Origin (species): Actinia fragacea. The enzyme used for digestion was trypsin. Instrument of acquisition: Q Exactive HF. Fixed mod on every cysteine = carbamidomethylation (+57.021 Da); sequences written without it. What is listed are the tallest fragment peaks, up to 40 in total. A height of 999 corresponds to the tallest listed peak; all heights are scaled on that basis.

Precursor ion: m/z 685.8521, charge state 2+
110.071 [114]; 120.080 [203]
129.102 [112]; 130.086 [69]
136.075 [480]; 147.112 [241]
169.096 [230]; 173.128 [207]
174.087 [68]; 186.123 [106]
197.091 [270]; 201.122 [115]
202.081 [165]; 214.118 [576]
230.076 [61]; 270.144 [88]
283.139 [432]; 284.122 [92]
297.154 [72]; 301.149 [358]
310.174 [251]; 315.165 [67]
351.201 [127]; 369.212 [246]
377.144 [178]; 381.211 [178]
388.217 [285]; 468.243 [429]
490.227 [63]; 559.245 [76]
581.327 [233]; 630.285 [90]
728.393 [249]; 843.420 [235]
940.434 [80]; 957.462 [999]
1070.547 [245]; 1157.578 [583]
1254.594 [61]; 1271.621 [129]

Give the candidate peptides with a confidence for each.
{"VNSINDFLSAYK": "99%"}

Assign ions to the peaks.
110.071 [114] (unassigned); 120.080 [203] (imm F)
129.102 [112] (y1-H2O); 130.086 [69] (y1-NH3)
136.075 [480] (imm Y); 147.112 [241] (y1)
169.096 [230] (unassigned); 173.128 [207] (internal-SI-CO)
174.087 [68] (internal-NS-CO); 186.123 [106] (a2)
197.091 [270] (b2-NH3); 201.122 [115] (internal-SI)
202.081 [165] (internal-NS); 214.118 [576] (b2)
230.076 [61] (internal-ND); 270.144 [88] (unassigned)
283.139 [432] (b3-H2O); 284.122 [92] (b3-NH3)
297.154 [72] (internal-NSI-H2O); 301.149 [358] (b3)
310.174 [251] (y2); 315.165 [67] (internal-NSI)
351.201 [127] (unassigned); 369.212 [246] (unassigned)
377.144 [178] (internal-NDF); 381.211 [178] (y3)
388.217 [285] (unassigned); 468.243 [429] (y4)
490.227 [63] (internal-INDF); 559.245 [76] (unassigned)
581.327 [233] (y5); 630.285 [90] (unassigned)
728.393 [249] (y6); 843.420 [235] (y7)
940.434 [80] (y8-NH3); 957.462 [999] (y8)
1070.547 [245] (y9); 1157.578 [583] (y10)
1254.594 [61] (y11-NH3); 1271.621 [129] (y11)